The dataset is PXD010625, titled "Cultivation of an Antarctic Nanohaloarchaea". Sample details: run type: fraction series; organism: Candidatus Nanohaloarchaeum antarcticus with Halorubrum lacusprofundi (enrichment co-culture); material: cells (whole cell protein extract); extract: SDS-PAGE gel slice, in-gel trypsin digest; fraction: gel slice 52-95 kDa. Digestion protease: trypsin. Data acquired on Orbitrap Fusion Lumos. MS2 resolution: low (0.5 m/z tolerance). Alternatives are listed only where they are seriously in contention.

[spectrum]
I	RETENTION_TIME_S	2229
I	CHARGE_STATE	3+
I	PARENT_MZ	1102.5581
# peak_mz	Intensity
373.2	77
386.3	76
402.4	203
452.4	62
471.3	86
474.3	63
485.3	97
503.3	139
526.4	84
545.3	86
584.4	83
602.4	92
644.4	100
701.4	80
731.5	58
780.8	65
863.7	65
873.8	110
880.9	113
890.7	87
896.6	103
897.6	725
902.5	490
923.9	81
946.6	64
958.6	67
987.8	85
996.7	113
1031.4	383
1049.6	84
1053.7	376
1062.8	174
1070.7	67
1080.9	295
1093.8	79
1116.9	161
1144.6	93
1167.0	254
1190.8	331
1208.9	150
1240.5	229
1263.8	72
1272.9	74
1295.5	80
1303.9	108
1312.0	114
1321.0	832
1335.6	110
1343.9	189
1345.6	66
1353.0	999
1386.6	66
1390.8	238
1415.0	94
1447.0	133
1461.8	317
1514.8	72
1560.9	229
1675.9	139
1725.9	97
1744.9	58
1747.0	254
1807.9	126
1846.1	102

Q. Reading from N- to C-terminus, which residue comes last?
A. R, that is, arginine.

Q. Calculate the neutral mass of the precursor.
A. 3304.652 Da, calculated as (m/z − 1.00728) × 3.

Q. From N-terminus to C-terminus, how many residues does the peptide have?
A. The peptide has 34 residues.

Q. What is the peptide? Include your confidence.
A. VVSGAGMPQM[+15.9949]TAVSQVADVAAEHGVPVIADGGIR (prob. 99%)

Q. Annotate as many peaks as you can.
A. y27++ at 1353.0, y9 at 897.6, y27+++ at 902.5, y21++ at 1031.4, y11 at 1053.7, y12 at 1190.8, y15 at 1461.8, y22++ at 1080.9, y24++ at 1167.0, y18 at 1747.0, y14 at 1390.8, y16 at 1560.9, y25++ at 1240.5, y4 at 402.4, y27-H2O++ at 1343.9, y17 at 1675.9, y29++ at 1447.0, y10 at 996.7, b18++ or y18++ at 873.8, y19 at 1846.1, b7 at 602.4, b6 at 471.3, y20++ at 987.8, b22-H2O++ at 1049.6, b7-H2O at 584.4, y19++ at 923.9, y7 at 701.4, a5 at 386.3, b20++ at 958.6, a10 at 946.6, y15++ at 731.5

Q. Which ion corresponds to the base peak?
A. Peak m/z 1353.0 -> y27++: the last 27 residues (PQMTAVSQVADVAAEHGVPVIADGGIR), charge 2+.

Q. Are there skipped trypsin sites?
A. No.

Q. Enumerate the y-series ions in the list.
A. y4, y7, y9, y10, y11, y12, y14, y15, y16, y17, y18, y19, y20, y21, y22, y24, y25, y27 and y29.